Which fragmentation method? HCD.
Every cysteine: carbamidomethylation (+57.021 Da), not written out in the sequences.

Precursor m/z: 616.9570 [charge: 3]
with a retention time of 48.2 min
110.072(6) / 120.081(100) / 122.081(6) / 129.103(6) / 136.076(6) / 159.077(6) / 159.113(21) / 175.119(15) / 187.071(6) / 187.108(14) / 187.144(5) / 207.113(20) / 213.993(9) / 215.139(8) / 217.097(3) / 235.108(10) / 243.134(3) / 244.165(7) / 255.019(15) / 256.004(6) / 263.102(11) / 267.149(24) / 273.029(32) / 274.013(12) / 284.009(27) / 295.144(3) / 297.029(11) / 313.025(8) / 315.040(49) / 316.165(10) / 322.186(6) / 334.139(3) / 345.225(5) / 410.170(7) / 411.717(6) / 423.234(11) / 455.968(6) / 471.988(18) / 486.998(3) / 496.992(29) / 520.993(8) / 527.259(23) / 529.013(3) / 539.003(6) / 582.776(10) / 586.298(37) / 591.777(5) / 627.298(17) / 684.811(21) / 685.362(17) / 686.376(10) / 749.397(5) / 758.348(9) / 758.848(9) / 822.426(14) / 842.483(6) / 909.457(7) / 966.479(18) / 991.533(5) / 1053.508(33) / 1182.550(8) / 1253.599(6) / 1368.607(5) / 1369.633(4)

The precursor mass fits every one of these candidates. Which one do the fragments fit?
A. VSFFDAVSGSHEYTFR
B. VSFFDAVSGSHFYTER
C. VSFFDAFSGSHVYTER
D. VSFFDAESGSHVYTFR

D: VSFFDAESGSHVYTFR. The b and y ion matches total 12 for A, 9 for B, 9 for C and 19 for D.

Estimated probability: 0.99
Annotation: 175.119 -> y1+ +R; 322.186 -> y2+ +F; 423.234 -> y3+ +T; 586.298 -> y4+ +Y; 685.362 -> y5+ +V; 822.426 -> y6+ +H; 411.717 -> y6++; 909.457 -> y7+ +S; 966.479 -> y8+ +G; 1053.508 -> y9+ +S; 527.259 -> y9++; 1182.550 -> y10+ +E; 591.777 -> y10++; 1253.599 -> y11+ +A; 627.298 -> y11++; 1368.607 -> y12+ +D; 684.811 -> y12++; 758.348 -> y13++ +F; 187.108 -> b2+ +VS; 582.776 -> y10-H2O++; 316.165 -> b3-H2O+; 159.113 -> a2+; 159.077 -> DA-CO internal; 187.071 -> DA internal; 207.113 -> SF-CO internal; 217.097 -> SF-H2O internal; 235.108 -> SF internal; 263.102 -> FD internal; 267.149 -> FF-CO internal; 295.144 -> FF internal; 334.139 -> FDA internal; 410.170 -> FFD internal; 110.072 -> H immonium; 120.081 -> F immonium; 136.076 -> Y immonium; 758.848 -> y13++ isotope